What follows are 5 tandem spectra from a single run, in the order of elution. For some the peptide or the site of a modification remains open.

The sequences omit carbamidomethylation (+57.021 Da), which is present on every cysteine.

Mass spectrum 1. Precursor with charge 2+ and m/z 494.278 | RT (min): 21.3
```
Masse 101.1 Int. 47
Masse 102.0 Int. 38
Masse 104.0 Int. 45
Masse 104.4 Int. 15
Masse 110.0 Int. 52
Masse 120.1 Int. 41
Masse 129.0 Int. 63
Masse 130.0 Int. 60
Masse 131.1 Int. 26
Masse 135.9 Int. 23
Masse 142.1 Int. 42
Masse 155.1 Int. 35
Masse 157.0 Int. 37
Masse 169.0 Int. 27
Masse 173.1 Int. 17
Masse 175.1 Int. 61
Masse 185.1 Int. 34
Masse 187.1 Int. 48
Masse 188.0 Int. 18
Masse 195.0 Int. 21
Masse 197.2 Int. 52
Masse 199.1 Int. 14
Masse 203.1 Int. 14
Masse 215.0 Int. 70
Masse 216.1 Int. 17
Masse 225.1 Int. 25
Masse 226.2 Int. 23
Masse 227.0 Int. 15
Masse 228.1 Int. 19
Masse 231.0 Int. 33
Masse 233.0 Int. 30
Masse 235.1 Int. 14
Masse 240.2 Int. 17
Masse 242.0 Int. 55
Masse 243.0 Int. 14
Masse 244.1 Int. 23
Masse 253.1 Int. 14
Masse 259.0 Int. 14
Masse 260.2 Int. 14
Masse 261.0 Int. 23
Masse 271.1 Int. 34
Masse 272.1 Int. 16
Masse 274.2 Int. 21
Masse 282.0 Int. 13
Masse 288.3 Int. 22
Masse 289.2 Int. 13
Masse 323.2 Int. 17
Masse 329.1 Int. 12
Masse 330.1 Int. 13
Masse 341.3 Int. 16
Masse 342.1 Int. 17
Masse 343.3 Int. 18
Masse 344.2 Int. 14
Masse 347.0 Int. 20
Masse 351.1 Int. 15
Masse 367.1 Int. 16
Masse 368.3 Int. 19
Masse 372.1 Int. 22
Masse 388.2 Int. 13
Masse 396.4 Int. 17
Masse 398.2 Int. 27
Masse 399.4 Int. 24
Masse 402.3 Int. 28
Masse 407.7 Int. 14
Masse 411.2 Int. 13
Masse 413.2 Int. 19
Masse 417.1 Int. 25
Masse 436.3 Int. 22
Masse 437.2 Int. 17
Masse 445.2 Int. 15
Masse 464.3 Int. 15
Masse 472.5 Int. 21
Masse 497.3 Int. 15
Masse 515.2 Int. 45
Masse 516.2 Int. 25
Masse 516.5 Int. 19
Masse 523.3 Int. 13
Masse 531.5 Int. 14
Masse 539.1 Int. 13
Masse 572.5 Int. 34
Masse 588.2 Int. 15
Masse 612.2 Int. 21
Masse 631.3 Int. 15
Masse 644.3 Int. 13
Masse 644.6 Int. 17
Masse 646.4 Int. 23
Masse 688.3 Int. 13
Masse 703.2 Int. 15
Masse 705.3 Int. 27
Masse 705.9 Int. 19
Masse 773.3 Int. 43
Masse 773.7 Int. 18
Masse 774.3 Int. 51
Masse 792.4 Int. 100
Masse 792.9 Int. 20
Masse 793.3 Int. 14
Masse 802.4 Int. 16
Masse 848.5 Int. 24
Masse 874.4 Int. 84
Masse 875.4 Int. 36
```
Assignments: y1 (175.1), y2 (288.3), y3 (402.3), y4 (515.2), y5 (644.3), y6 (773.3), y7 (874.4), b2 (215.0), y1-18 (157.0), a2 (187.1), y7 M+1 (875.4)
Suggested sequence: ITEELNLR
Assignment confidence: good
Monoisotopic mass: 986.5397 Da; Matched intensity: 19%; Residues the ladder does not order: none

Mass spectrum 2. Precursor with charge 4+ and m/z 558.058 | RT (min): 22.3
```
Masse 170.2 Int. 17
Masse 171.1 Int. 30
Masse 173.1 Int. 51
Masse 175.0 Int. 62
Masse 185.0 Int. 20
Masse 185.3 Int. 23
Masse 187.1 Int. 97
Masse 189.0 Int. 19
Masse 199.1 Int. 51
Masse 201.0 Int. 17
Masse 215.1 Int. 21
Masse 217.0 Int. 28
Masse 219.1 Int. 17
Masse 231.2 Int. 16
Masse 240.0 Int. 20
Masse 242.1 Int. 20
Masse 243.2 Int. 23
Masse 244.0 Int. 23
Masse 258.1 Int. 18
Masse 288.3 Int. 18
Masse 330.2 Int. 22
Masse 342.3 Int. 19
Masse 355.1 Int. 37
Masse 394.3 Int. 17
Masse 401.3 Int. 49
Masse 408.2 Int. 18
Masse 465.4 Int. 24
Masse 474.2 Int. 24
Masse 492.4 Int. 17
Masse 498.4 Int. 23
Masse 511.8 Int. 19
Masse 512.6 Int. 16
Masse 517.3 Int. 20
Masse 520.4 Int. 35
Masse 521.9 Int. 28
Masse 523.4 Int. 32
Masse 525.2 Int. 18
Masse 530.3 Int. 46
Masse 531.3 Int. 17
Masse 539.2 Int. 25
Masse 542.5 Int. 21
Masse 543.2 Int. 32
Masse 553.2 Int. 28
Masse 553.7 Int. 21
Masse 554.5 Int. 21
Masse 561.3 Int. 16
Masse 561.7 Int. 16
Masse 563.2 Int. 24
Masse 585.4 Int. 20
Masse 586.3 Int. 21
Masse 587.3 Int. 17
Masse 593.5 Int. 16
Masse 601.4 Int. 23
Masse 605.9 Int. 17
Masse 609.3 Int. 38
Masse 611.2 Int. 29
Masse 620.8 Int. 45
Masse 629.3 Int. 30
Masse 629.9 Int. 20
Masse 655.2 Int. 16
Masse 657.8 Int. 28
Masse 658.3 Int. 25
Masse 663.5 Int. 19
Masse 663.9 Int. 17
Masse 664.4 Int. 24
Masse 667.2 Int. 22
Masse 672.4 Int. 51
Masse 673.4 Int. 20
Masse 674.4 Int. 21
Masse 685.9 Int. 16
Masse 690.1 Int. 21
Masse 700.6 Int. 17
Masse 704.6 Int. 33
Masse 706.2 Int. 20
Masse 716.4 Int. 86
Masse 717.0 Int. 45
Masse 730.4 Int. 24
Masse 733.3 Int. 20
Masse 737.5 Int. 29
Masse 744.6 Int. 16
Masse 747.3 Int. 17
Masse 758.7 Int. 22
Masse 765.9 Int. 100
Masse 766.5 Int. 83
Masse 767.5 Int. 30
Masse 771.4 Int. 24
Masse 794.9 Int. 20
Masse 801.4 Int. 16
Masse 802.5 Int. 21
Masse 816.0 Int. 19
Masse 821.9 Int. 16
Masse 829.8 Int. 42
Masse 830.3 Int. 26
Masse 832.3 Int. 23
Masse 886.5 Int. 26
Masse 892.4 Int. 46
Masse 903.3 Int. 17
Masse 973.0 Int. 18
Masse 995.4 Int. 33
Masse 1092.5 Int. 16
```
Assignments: y1 (175.0), y2 (288.3), y3 (401.3), y4 (530.3), y5 (601.4), y6 (730.4), y10^2 (609.3), y12^2 (716.4), y13^2 (765.9), y14^2 (829.8), y15^2 (886.5), b2 (242.1), b12^2 or b18^3 (685.9)
Suggested sequence: LKTDIKVVDRDSEEAEIIR
Assignment confidence: firm
Monoisotopic mass: 2228.2012 Da; Matched intensity: 20%; Residues the ladder does not order: L1-K2, T3-D4, V8-D9, R10-E13

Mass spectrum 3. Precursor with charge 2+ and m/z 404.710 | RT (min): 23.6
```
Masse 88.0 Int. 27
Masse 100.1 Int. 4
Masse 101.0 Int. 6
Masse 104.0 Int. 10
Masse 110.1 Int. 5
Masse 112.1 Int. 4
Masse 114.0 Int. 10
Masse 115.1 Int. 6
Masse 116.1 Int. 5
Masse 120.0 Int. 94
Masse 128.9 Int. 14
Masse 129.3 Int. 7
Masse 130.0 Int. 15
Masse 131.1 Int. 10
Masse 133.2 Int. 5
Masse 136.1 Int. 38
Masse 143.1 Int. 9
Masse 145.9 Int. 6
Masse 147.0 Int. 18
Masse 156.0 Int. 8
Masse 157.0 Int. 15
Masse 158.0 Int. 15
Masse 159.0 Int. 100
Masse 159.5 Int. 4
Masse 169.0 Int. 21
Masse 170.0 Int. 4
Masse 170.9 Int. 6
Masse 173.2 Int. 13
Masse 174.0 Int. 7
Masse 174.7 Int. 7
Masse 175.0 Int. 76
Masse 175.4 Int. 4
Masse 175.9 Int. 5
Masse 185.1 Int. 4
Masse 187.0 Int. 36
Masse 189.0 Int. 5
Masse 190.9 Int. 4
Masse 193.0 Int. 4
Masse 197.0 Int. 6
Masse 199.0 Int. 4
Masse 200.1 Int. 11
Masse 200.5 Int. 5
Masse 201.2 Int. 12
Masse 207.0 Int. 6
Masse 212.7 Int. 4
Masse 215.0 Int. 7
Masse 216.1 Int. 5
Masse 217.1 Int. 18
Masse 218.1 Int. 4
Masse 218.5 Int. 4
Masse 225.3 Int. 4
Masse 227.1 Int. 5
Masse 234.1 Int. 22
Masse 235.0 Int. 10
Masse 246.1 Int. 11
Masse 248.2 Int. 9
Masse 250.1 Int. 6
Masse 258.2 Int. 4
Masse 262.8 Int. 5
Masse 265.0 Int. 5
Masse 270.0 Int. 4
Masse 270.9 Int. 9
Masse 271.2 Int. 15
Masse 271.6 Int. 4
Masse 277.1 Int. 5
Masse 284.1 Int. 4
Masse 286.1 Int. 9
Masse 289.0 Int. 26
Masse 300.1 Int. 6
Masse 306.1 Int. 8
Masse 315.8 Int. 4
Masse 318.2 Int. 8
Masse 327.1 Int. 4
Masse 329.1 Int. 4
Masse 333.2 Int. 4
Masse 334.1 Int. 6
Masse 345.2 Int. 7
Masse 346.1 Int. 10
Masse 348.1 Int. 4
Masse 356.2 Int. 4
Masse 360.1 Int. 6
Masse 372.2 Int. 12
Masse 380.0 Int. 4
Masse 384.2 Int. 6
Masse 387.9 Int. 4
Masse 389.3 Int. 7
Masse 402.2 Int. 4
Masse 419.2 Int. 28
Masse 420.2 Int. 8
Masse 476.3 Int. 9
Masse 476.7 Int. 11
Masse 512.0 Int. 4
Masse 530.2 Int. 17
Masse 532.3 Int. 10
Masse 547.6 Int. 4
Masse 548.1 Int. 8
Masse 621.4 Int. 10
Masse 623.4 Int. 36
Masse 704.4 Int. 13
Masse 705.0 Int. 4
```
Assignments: no ion series assigned
Suggested sequence: none found

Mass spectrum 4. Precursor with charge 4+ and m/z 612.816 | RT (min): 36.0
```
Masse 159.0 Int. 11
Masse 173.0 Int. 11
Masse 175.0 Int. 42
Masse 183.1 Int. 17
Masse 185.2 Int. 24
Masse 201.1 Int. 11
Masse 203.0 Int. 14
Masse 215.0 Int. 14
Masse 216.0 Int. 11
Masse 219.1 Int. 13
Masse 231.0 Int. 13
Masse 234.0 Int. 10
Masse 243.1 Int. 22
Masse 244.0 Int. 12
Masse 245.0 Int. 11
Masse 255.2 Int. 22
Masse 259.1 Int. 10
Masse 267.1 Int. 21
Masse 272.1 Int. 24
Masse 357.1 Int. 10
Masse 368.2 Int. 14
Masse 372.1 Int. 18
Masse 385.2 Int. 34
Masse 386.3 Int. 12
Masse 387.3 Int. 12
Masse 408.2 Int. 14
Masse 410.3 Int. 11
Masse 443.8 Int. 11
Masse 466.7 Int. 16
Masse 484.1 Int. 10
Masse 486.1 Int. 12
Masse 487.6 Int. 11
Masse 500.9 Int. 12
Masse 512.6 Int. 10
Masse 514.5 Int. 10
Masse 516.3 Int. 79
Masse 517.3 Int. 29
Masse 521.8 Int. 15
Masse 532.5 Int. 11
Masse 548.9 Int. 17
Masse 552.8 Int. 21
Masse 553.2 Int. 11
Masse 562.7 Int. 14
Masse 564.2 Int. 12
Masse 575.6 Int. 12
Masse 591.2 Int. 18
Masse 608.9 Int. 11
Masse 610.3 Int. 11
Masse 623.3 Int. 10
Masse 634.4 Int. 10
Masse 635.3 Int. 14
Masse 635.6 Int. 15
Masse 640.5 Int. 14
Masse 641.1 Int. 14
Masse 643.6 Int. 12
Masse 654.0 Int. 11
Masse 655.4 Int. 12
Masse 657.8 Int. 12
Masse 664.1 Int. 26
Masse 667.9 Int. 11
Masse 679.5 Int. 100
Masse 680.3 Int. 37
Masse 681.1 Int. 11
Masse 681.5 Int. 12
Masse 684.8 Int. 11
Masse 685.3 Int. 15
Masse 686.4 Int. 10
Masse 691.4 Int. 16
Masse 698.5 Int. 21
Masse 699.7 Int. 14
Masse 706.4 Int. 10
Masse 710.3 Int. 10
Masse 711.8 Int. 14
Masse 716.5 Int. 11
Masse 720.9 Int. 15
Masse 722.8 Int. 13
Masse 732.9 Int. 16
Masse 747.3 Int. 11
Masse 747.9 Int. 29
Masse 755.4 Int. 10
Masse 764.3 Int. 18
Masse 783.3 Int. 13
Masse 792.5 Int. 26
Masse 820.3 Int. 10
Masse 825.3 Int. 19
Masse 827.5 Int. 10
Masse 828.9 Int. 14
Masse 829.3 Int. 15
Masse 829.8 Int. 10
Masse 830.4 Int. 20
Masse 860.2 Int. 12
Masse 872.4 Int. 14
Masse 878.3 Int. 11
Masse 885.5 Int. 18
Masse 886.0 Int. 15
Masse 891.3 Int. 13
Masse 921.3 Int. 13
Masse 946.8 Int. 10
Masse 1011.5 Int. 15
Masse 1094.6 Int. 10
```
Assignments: y1 (175.0), y2 (272.1), y3 (385.2), y4 (516.3), y5 (679.5), y6 (792.5), b3 (357.1), b12^2 (764.3), b13^2 (828.9), b14^2 (885.5), y3 M+1 (386.3), y4 M+1 (517.3)
Suggested sequence: KVEEEERQKELEEIYMLPR
Assignment confidence: firm
Monoisotopic mass: 2447.2366 Da; Matched intensity: 25%; Residues the ladder does not order: K1-E3, E4-E12

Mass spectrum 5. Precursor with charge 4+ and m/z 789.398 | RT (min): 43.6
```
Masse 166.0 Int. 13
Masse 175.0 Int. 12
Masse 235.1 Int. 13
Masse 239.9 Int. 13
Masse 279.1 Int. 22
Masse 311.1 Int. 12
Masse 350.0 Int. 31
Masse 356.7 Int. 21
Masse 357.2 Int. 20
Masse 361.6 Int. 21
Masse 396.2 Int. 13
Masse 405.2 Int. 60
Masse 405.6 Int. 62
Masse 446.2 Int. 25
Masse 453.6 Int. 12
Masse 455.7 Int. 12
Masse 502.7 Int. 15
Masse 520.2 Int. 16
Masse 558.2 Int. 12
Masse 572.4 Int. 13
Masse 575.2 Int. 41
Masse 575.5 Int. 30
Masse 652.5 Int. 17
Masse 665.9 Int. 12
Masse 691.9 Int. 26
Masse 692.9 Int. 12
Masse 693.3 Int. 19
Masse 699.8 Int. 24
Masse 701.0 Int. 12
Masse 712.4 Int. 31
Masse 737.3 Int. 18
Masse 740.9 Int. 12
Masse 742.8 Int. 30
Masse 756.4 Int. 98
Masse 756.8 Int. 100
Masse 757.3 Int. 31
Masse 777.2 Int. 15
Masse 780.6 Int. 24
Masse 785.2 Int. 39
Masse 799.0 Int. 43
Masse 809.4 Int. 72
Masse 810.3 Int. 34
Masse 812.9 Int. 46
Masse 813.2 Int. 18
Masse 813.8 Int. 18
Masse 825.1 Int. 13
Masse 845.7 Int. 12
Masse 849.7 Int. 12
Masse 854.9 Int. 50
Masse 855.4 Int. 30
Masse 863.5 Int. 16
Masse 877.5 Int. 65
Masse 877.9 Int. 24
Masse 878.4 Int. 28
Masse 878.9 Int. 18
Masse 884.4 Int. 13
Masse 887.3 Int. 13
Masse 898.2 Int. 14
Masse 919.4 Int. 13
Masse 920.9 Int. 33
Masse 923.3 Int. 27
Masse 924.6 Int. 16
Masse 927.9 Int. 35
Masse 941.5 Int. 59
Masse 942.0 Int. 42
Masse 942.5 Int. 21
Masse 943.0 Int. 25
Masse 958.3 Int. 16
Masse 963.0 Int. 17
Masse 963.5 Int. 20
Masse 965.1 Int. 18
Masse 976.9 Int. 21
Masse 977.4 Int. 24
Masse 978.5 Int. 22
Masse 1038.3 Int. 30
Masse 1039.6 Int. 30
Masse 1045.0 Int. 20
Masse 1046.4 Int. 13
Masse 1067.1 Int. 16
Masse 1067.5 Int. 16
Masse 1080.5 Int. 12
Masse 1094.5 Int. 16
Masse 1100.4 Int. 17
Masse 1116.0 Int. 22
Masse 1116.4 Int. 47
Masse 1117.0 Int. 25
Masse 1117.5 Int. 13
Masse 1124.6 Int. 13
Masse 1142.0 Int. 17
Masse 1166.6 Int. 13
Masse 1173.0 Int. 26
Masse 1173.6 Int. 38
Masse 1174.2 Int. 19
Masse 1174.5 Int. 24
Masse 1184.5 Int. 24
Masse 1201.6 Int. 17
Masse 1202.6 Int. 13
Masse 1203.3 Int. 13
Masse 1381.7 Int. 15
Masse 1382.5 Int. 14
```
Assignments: no ion series assigned
Suggested sequence: no reliable match

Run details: This one is from Homo sapiens. The study examines which proteins interact with serine-2-phosphorylated RNA polymerase II (Polr2a) after DNA double-strand breaks. U2OS cells were left untreated or treated with neocarzinostatin for 30 minutes or 2 hours. Lysates were immunoprecipitated with an anti-S2P-RNAPII antibody or control IgG and analysed by label-free quantitation. The sample: strain: U2OS; material: cell lysate immunoprecipitate; treatment: neocarzinostatin; time: 2 h; antibody: control IgG; extract: immunoprecipitation, on-bead digestion. The protease used was trypsin. Peptides were fragmented with HCD and the spectra were recorded on Orbitrap Fusion Lumos. Fragment masses are of low resolution, good to about 0.5 m/z.